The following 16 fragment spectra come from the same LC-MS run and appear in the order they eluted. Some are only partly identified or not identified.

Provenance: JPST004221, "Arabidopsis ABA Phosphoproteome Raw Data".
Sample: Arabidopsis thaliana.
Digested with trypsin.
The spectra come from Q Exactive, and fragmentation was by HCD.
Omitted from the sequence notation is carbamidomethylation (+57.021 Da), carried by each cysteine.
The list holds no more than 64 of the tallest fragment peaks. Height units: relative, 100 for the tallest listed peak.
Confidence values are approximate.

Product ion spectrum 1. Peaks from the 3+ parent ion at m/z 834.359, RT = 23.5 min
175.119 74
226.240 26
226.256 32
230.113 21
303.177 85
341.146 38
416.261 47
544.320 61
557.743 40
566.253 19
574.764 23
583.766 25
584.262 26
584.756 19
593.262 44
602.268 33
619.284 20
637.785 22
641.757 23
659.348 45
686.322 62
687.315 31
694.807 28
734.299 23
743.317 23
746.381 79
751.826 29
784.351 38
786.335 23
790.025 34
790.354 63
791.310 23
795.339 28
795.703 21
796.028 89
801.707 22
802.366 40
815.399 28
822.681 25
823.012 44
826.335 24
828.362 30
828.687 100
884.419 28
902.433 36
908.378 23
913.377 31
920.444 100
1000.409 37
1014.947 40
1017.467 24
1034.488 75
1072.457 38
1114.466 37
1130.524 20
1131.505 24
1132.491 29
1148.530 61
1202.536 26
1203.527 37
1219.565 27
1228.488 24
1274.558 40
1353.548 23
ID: AGTENGRPSS[Phospho]SSAANNSSSDQIQR
Match confidence: 0.30
Lower-ranked matches: AGTENGRPSSS[Phospho]SAANNSSSDQIQR (prob. 0.30); AGTENGRPS[Phospho]SSSAANNSSSDQIQR (prob. 0.25); AGTENGRPSSSS[Phospho]AANNSSSDQIQR (prob. 0.10)
These differ only in where the modification sits.
Matched peaks for the leading candidate: y1 at 175.119, b3 at 230.113, y2 at 303.177, b4-H2O at 341.146, y3 at 416.261, y4 at 544.320, y10-NH3(2+) at 566.253, y10(2+) at 574.764, b13(2+) at 641.757, y5 at 659.348, b7 at 686.322, b15(2+) at 734.299, y6 at 746.381, p-H3PO4(3+) at 801.707, y7-H2O at 815.399, p-H2O(3+) at 828.362, p-NH3(3+) at 828.687, y8-H2O at 902.433, y17(2+) at 908.378, y8 at 920.444, y19(2+) at 1014.947, y9-NH3 at 1017.467, y9 at 1034.488, y10-H2O at 1130.524, y10-NH3 at 1131.505, y10 at 1148.530, y11-NH3 at 1202.536, y11 at 1219.565, b14 at 1353.548

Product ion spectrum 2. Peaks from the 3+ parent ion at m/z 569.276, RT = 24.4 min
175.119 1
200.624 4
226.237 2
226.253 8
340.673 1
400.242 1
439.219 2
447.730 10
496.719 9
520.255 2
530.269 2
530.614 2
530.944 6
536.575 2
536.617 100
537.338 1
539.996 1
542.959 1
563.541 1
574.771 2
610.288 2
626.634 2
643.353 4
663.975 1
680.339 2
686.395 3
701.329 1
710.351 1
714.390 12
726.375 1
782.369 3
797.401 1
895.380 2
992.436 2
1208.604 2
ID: RAASGSLAPPNADRS[Phospho]R
Match confidence: 0.90
Lower-ranked matches: none
Molecular formula: C65H113N26O26P; Matched intensity: 79%; Backbone bonds with an ion: 6 of 15
Matched peaks: y1 at 175.119, y3-H3PO4(2+) at 200.624, y3-H3PO4 at 400.242, y8-H3PO4(2+) at 447.730, y8(2+) at 496.719, b6 at 530.269, p-H3PO4(3+) at 536.617, b7 at 643.353, a8 at 686.395, b8 at 714.390, y15-H3PO4(2+) at 726.375, y7-H3PO4 at 797.401, y7 at 895.380, y8 at 992.436, b13 at 1208.604

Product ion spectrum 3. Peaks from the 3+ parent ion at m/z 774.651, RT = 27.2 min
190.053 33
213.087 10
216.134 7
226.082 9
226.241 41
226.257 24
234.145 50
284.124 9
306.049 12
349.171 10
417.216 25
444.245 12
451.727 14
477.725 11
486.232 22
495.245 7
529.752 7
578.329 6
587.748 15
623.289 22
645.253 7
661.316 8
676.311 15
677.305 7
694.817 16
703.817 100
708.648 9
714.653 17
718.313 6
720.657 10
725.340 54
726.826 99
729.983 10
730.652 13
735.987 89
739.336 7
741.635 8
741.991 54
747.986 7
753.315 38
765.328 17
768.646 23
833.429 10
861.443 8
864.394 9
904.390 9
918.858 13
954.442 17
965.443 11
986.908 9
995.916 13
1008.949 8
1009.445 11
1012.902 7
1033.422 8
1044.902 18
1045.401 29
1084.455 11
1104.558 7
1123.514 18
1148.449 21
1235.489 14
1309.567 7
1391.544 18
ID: [Acetyl]-M[Oxidation]QSVREDEDSSS[Phospho]PIHHDSK
Match confidence: 0.95
Lower-ranked matches: none
Molecular formula: C89H141N28O41PS; Matched intensity: 40%; Backbone bonds with an ion: 10 of 18
Matched peaks: b1 at 190.053, y2-H2O at 216.134, y2 at 234.145, y3 at 349.171, y7(2+) at 417.216, y8-H3PO4(2+) at 451.727, y4 at 486.232, y9-H3PO4(2+) at 495.245, y10(2+) at 587.748, y5 at 623.289, y11(2+) at 645.253, y13-H3PO4(2+) at 718.313, p-H3PO4(3+) at 741.991, p-CH4SO(3+) at 753.315, p-H2O(3+) at 768.646, y7 at 833.429, b7 at 904.390, b15(2+) at 918.858, b17-H3PO4(2+) at 995.916, b8 at 1033.422, b17(2+) at 1044.902, b17(2+) 13C at 1045.401, b9-CH4SO at 1084.455, b9 at 1148.449, b10 at 1235.489, b12-H3PO4 at 1391.544

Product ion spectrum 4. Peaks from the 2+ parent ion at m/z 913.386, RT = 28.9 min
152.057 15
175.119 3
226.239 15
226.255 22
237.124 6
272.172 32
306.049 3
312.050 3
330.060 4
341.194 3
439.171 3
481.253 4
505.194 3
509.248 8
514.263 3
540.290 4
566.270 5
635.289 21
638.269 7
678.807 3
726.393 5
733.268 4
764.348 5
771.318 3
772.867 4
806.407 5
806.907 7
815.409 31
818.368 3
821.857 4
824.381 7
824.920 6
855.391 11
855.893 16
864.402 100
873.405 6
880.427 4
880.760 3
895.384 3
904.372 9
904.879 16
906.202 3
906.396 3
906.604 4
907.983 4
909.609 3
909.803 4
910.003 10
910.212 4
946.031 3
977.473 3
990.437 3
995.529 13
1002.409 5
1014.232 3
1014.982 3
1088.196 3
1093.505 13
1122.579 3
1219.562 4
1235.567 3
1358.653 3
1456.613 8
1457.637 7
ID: ISGNHGS[Phospho]PTASVAQS[Phospho]PR
Match confidence: 0.99
Lower-ranked matches: none
Molecular formula: C68H114N24O31P2; Matched intensity: 48%; Backbone bonds with an ion: 8 of 16
Matched peaks: y1 at 175.119, y2 at 272.172, y3-H3PO4 at 341.194, y3 at 439.171, a5 at 481.253, b5 at 509.248, y5-H3PO4 at 540.290, b6 at 566.270, b7-H3PO4 at 635.289, y5 at 638.269, y13-H3PO4(2+) at 678.807, y7-H3PO4 at 726.393, b7 at 733.268, p-H3PO4(2+) at 864.402, p-NH3(2+) at 904.879, y10-H3PO4 at 995.529, b10 at 1002.409, y10 at 1093.505, b15-H3PO4 at 1456.613

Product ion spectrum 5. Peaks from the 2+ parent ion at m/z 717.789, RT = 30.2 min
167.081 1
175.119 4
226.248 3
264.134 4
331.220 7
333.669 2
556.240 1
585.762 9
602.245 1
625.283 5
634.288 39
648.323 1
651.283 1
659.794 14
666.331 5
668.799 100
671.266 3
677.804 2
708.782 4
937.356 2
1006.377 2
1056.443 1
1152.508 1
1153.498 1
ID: S[Phospho]PPYEDGYDRR
Match confidence: 0.99
Lower-ranked matches: none
Molecular formula: C58H84N17O24P; Matched intensity: 90%; Backbone bonds with an ion: 5 of 10
Matched peaks: b2-H3PO4 at 167.081, y1 at 175.119, b3-H3PO4 at 264.134, y2 at 331.220, y5(2+) at 333.669, b5-H3PO4 at 556.240, y9(2+) at 585.762, PPYED internal at 602.245, y10-H2O(2+) at 625.283, y10(2+) at 634.288, y5-H2O at 648.323, y5 at 666.331, p-H3PO4(2+) at 668.799, b6-H3PO4 at 671.266, p-H2O(2+) at 708.782, b9-H3PO4 at 1006.377, y8-NH3 at 1056.443, y9-H2O at 1152.508, y9-NH3 at 1153.498

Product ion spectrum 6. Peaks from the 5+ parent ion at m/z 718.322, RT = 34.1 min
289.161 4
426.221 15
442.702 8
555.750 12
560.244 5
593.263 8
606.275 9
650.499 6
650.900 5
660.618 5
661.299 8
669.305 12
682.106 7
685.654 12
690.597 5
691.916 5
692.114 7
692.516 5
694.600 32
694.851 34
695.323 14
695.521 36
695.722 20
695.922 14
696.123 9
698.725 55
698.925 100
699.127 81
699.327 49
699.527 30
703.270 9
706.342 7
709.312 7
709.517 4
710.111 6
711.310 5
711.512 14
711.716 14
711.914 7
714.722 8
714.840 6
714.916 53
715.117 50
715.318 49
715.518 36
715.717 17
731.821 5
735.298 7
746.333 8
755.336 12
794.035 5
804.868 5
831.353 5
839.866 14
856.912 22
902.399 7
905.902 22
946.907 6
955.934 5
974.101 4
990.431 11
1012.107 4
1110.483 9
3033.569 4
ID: LETRENS[Phospho]RPSTASVSDVSENHTPETNNEHNR
Match confidence: 0.35
Lower-ranked matches: LETRENSRPS[Phospho]TASVSDVSENHTPETNNEHNR (prob. 0.20); LET[Phospho]RENSRPSTASVSDVSENHTPETNNEHNR (prob. 0.15); LETRENSRPSTAS[Phospho]VSDVSENHTPETNNEHNR (prob. 0.10)
These differ only in where the modification sits.
Matched peaks for the leading candidate: y2 at 289.161, y3 at 426.221, y7(2+) at 442.702, y9(2+) at 555.750, y14(3+) at 560.244, y15(3+) at 593.263, y10(2+) at 606.275, y17(3+) at 660.618, y5 at 669.305, p-H3PO4(5+) at 698.725, p-H3PO4(5+) 13C at 698.925, p-H3PO4(5+) 13C2 at 699.127, p-H3PO4(5+) 13C3 at 699.327, b13-H3PO4(2+) at 706.342, b19(3+) at 709.312, p-H2O(5+) at 714.722, p-NH3(5+) at 714.916, p-NH3(5+) 13C at 715.117, p-NH3(5+) 13C2 at 715.318, p-NH3(5+) 13C3 at 715.518, y12(2+) at 731.821, y20(3+) at 746.333, b13(2+) at 755.336, b14(2+) at 804.868, y14-NH3(2+) at 831.353, y14(2+) at 839.866, b16-H3PO4(2+) at 856.912, b16(2+) at 905.902, y16(2+) at 946.907, y17(2+) at 990.431, y9 at 1110.483

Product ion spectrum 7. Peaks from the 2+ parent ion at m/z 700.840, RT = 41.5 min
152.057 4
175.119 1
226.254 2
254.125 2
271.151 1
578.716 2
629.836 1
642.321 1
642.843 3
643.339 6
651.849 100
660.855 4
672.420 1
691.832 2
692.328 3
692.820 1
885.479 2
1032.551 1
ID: NRFPLTTTQS[Phospho]R
Match confidence: 0.35
Lower-ranked matches: NRFPLT[Phospho]TTQSR (prob. 0.20); NRFPLTTT[Phospho]QSR (prob. 0.15); NRFPLTT[Phospho]TQSR (prob. 0.15)
These differ only in where the modification sits.
Matched peaks for the leading candidate: y1 at 175.119, b2-NH3 at 254.125, b2 at 271.151, p-H3PO4(2+) at 651.849, p-H2O(2+) at 691.832, p-NH3(2+) at 692.328, y8-H3PO4 at 885.479, y9-H3PO4 at 1032.551

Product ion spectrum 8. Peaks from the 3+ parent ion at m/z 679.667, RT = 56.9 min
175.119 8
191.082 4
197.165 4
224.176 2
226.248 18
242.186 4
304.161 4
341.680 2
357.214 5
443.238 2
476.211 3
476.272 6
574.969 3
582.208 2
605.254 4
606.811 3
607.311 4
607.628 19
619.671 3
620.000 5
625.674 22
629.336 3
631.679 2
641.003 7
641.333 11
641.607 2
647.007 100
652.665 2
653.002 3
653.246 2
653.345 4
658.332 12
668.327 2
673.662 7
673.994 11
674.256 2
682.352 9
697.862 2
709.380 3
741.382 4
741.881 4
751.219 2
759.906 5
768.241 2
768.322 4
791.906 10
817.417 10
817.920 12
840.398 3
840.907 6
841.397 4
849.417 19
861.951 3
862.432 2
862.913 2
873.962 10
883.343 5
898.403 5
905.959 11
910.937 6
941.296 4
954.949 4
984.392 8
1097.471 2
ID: KLDTSLS[Phospho]M[Oxidation]NLRPPPSER
Match confidence: 0.95
Lower-ranked matches: none
Molecular formula: C82H142N25O31PS; Matched intensity: 51%; Backbone bonds with an ion: 8 of 16
Matched peaks: y1 at 175.119, b2-H2O at 224.176, b2 at 242.186, y2 at 304.161, y6(2+) at 341.680, b3 at 357.214, y8(2+) at 476.272, y10(2+) at 606.811, b11-H3PO4(2+) at 629.336, p-H3PO4(3+) at 647.007, p-CH4SO(3+) at 658.332, p-H2O(3+) at 673.662, p-NH3(3+) at 673.994, y6 at 682.352, y12-H3PO4(2+) at 697.862, y13-H3PO4(2+) at 741.382, y13-H3PO4(2+) 13C at 741.881, y14-H3PO4(2+) at 791.906, y15-H3PO4(2+) at 849.417, y15(2+) at 898.403, y16-H3PO4(2+) at 905.959, y16(2+) at 954.949

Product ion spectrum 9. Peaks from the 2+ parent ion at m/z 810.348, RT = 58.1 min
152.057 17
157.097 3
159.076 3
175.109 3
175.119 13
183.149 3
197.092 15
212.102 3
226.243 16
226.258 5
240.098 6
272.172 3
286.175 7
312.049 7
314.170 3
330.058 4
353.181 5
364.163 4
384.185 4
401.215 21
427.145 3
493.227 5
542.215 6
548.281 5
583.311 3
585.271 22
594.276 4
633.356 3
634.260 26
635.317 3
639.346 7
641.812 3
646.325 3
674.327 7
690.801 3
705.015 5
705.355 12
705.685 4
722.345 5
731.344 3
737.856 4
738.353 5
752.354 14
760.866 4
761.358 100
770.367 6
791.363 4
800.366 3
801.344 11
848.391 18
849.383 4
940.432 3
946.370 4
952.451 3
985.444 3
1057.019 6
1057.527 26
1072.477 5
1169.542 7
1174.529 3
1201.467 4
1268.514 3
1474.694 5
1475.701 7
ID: [Gln->pyro-Glu]-QQLPSHGS[Phospho]SSFPER
Match confidence: 0.95
Lower-ranked matches: none
Molecular formula: C66H99N20O26P; Matched intensity: 57%; Backbone bonds with an ion: 10 of 13
Matched peaks: y1 at 175.119, a2 at 212.102, b2 at 240.098, b3 at 353.181, y3-NH3 at 384.185, y3 at 401.215, y9-H3PO4(2+) at 493.227, y9(2+) at 542.215, y4 at 548.281, y11-H3PO4(2+) at 585.271, y11(2+) at 634.260, y5 at 635.317, y12-H3PO4(2+) at 641.812, b6 at 674.327, y12(2+) at 690.801, y6 at 722.345, b7 at 731.344, p-H3PO4(2+) at 761.358, y7-H3PO4 at 791.363, b8-H3PO4 at 800.366, p-H2O(2+) at 801.344, y8-H3PO4 at 848.391, y8 at 946.370, y9-H3PO4 at 985.444, y10-H3PO4 at 1072.477, y11-H3PO4 at 1169.542, b11-H2O at 1201.467

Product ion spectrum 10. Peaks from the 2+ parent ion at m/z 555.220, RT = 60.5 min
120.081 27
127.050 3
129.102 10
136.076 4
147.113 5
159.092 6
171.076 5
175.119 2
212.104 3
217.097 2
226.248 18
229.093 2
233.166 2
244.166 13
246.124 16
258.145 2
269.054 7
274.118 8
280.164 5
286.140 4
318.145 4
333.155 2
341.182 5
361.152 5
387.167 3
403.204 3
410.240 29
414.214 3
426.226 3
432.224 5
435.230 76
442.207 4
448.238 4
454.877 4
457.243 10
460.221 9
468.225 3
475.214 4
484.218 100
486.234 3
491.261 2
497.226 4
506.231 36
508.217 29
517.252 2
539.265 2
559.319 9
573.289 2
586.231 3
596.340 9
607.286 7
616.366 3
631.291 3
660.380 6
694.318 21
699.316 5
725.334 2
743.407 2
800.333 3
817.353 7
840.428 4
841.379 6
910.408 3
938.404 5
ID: TS[Phospho]FSVPS[Phospho]PK
Match confidence: 0.70
Lower-ranked matches: T[Phospho]SFSVPS[Phospho]PK (prob. 0.25)
These differ only in where the modification sits.
Matched peaks for the leading candidate: imm. F at 120.081, y1-H2O at 129.102, y1 at 147.113, b2-H3PO4 at 171.076, y2 at 244.166, b2 at 269.054, b3-H3PO4 at 318.145, y4-H3PO4 at 410.240, p-H3PO4(2+) at 506.231, y4 at 508.217, y6-H3PO4 at 596.340, y5 at 607.286, y6 at 694.318, y7-H3PO4 at 743.407, y7 at 841.379, y8-H3PO4 at 910.408

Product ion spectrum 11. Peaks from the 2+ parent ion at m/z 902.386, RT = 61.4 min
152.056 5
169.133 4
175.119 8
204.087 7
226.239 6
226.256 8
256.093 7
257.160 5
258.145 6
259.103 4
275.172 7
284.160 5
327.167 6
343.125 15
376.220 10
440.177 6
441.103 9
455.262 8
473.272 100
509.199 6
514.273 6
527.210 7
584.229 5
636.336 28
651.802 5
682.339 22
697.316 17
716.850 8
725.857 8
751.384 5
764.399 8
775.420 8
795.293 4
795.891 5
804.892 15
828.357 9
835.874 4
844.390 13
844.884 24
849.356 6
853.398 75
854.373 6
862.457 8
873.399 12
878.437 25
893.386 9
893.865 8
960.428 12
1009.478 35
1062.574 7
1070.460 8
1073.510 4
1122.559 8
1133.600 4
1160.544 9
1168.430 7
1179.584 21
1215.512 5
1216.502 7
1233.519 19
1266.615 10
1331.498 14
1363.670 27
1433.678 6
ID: SGES[Phospho]PSGLMNQYPTQK
Match confidence: 0.75
Lower-ranked matches: S[Phospho]GESPSGLMNQYPTQK (prob. 0.25)
These differ only in where the modification sits.
Matched peaks for the leading candidate: b3-H2O at 256.093, y2-H2O at 257.160, y2-NH3 at 258.145, y2 at 275.172, PTQ internal at 327.167, b4-H3PO4 at 343.125, y3 at 376.220, b5-H3PO4 at 440.177, b4 at 441.103, y4-H2O at 455.262, y4 at 473.272, b6-H3PO4 at 527.210, b7-H3PO4 at 584.229, y5 at 636.336, y12(2+) at 682.339, b8-H3PO4 at 697.316, y13-H3PO4(2+) at 716.850, y6 at 764.399, b8 at 795.293, b9-H3PO4 at 828.357, p-H3PO4(2+) at 853.398, y7 at 878.437, p-H2O(2+) at 893.386, p-NH3(2+) at 893.865, y8 at 1009.478, b11-H3PO4 at 1070.460, y9 at 1122.559, b11 at 1168.430, y10 at 1179.584, b12-H3PO4 at 1233.519, y11 at 1266.615, b12 at 1331.498, y12 at 1363.670

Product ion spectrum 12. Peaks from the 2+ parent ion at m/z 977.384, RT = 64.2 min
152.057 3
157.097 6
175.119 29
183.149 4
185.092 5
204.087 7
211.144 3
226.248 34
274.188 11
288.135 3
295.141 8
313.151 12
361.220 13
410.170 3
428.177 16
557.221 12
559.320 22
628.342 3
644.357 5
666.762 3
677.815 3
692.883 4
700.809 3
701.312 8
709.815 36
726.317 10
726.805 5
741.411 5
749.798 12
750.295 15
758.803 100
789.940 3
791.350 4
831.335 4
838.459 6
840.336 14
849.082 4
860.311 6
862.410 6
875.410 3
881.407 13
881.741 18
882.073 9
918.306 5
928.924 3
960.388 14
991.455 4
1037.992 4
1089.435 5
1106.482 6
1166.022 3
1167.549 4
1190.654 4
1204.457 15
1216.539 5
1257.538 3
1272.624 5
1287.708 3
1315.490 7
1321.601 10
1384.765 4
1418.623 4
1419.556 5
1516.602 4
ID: [Gln->pyro-Glu]-QYYPSQDESM[Oxidation]S[Phospho]PTSVR
Match confidence: 0.99
Lower-ranked matches: none
Molecular formula: C79H117N20O34PS; Matched intensity: 67%; Backbone bonds with an ion: 12 of 15
Matched peaks: PS-CO internal at 157.097, y1 at 175.119, PS internal at 185.092, y2 at 274.188, PSQ-H2O internal at 295.141, PSQ internal at 313.151, y3 at 361.220, a3 at 410.170, PSQD internal at 428.177, PSQDE internal at 557.221, y5 at 559.320, y6-H3PO4 at 628.342, y11(2+) at 666.762, y13-H3PO4(2+) at 709.815, y6 at 726.317, y13-CH4SO(2+) at 726.805, y13-H2O(2+) at 749.798, y13-H2O(2+) 13C at 750.295, y13(2+) at 758.803, y14-H3PO4(2+) at 791.350, y14-H2O(2+) at 831.335, y14(2+) at 840.336, y8-H3PO4 at 862.410, y8 at 960.388, y9-H3PO4 at 991.455, y9 at 1089.435, y10-H3PO4 at 1106.482, y10 at 1204.457, y11-NH3 at 1315.490, y13-H3PO4 at 1418.623, y12 at 1419.556, y13 at 1516.602

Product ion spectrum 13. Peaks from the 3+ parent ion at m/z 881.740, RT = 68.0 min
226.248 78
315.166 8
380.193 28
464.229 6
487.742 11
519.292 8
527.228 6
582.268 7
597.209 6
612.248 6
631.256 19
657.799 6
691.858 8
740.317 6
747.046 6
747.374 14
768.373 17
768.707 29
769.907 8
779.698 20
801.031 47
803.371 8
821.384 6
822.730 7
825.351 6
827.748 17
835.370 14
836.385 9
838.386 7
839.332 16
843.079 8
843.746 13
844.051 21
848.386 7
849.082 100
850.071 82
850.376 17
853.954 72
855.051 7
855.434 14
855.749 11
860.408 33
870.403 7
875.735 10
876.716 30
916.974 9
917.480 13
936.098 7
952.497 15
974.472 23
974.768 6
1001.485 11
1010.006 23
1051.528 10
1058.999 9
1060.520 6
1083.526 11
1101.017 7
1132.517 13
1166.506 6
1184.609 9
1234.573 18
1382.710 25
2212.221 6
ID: IEHM[Oxidation]DAGS[Phospho]PARPTPIPNGIEAMSR
Match confidence: 0.90
Lower-ranked matches: none
Molecular formula: C107H176N33O39PS2; Matched intensity: 52%; Backbone bonds with an ion: 11 of 23
Matched peaks: b3 at 380.193, y4 at 464.229, y9(2+) at 487.742, b4 at 527.228, b11-H3PO4(2+) at 582.268, b11(2+) at 631.256, y13(2+) at 691.858, y14(2+) at 769.907, y22(3+) at 801.031, b15(2+) at 835.370, b8-H3PO4 at 839.332, y23(3+) at 844.051, p-H3PO4(3+) at 849.082, y16(2+) at 853.954, p-CH4SO(3+) at 860.408, p-H2O(3+) at 875.735, y18-H3PO4(2+) at 916.974, y18-H3PO4(2+) 13C at 917.480, y19-H3PO4(2+) at 952.497, y9 at 974.472, y19(2+) at 1001.485, y20-H3PO4(2+) at 1010.006, y20(2+) at 1058.999, y21-H3PO4(2+) at 1083.526, y21(2+) at 1132.517, y11 at 1184.609, y13 at 1382.710

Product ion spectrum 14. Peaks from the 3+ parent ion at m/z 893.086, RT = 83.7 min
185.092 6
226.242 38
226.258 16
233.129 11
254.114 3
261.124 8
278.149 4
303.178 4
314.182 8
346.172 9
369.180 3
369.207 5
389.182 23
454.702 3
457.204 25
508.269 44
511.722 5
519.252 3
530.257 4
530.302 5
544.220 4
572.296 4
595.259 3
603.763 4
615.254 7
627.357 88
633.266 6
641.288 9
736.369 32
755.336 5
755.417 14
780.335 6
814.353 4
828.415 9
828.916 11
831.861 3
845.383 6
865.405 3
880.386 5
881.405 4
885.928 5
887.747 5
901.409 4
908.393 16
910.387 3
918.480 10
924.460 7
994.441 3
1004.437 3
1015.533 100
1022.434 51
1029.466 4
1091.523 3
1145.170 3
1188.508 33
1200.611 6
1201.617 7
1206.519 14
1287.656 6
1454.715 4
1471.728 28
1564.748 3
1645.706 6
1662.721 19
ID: IPS[Phospho]PSAFQNPSPSSGQPYQPGGIQR
Match confidence: 0.90
Lower-ranked matches: none
Molecular formula: C114H174N33O40P; Matched intensity: 79%; Backbone bonds with an ion: 14 of 24
Matched peaks: PS internal at 185.092, PY-CO internal at 233.129, PY internal at 261.124, y2 at 303.178, y6(2+) at 314.182, PSPS internal at 369.180, QPY internal at 389.182, PSSGQ internal at 457.204, y9(2+) at 508.269, y5 at 530.302, b5-H2O at 544.220, y10(2+) at 572.296, b6-H2O at 615.254, y6 at 627.357, b6 at 633.266, y14(2+) at 736.369, y7 at 755.417, b7 at 780.335, y16(2+) at 828.415, y16(2+) 13C at 828.916, b8 at 908.393, y8 at 918.480, b9-H3PO4 at 924.460, a9 at 994.441, y9 at 1015.533, b9 at 1022.434, b11-H2O at 1188.508, y11 at 1200.611, y11 13C at 1201.617, b11 at 1206.519, y12 at 1287.656, y14-NH3 at 1454.715, y14 at 1471.728, b16-H3PO4 at 1564.748, b16 at 1662.721

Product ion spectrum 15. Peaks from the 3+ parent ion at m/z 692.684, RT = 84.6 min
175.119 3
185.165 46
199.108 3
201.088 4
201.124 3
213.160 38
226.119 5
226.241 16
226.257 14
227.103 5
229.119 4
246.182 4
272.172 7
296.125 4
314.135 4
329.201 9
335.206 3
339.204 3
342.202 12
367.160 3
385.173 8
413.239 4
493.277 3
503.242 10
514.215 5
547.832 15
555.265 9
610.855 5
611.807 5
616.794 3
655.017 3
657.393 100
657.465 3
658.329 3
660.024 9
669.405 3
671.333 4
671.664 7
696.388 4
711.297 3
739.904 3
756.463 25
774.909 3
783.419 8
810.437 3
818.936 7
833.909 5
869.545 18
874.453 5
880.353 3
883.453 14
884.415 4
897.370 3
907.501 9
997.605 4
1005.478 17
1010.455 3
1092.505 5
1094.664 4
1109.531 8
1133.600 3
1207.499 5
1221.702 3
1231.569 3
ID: IVEASSGNGS[Phospho]PQLVPLNSVK
Match confidence: 0.95
Lower-ranked matches: none
Molecular formula: C86H147N24O33P; Matched intensity: 65%; Backbone bonds with an ion: 9 of 19
Matched peaks: a2 at 185.165, EA internal at 201.088, VE-CO internal at 201.124, b2 at 213.160, PQ internal at 226.119, VE internal at 229.119, y2 at 246.182, y6(2+) at 329.201, PQL internal at 339.204, b3 at 342.202, b4 at 413.239, y10(2+) at 547.832, y12-H3PO4(2+) at 610.855, y6 at 657.393, p-H3PO4(3+) at 660.024, y14-H3PO4(2+) at 696.388, y15-H3PO4(2+) at 739.904, y7 at 756.463, y16-H3PO4(2+) at 783.419, y17-H3PO4(2+) at 818.936, y8 at 869.545, y18-H3PO4(2+) at 883.453, b10-H3PO4 at 884.415, y9 at 997.605, y10 at 1094.664, b12-H3PO4 at 1109.531, b12 at 1207.499

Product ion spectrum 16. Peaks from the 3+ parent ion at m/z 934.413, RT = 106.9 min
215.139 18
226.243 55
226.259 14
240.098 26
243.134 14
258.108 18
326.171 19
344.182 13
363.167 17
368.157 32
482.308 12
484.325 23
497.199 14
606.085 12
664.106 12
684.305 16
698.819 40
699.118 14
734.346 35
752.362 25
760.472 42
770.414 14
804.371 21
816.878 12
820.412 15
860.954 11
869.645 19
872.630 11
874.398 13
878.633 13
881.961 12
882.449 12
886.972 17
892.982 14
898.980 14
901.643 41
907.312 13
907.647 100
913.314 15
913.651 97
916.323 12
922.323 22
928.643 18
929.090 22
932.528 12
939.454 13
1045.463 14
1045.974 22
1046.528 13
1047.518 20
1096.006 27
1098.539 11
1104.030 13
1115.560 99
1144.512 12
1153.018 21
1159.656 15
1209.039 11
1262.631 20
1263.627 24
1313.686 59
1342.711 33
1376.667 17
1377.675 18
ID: [Gln->pyro-Glu]-QQQENTNDLDSFFSSISRPNS[Phospho]APR
Match confidence: 0.20
Lower-ranked matches: [Gln->pyro-Glu]-QQQENTNDLDSFFS[Phospho]SISRPNSAPR (prob. 0.20); [Gln->pyro-Glu]-QQQENTNDLDSFFSS[Phospho]ISRPNSAPR (prob. 0.20); [Gln->pyro-Glu]-QQQENTNDLDSFFSSIS[Phospho]RPNSAPR (prob. 0.20)
These differ only in where the modification sits.
Matched peaks for the leading candidate: b2 at 240.098, b3 at 368.157, b4 at 497.199, y14(2+) at 816.878, y15(2+) at 874.398, y17-H3PO4(2+) at 939.454, y18(2+) at 1045.463, y18(2+) 13C at 1045.974, y19(2+) at 1096.006, y20-H3PO4(2+) at 1104.030, y20-NH3(2+) at 1144.512, y20(2+) at 1153.018, y21-NH3(2+) at 1209.039
Likely interfering peptide: EITFNFPTIDKLDGQE (2+, m/z 933.96): b2 at 243.134, b3 at 344.182, b6 at 752.362, y7 at 804.371, y10 at 1115.560, y11 at 1262.631, y12 at 1376.667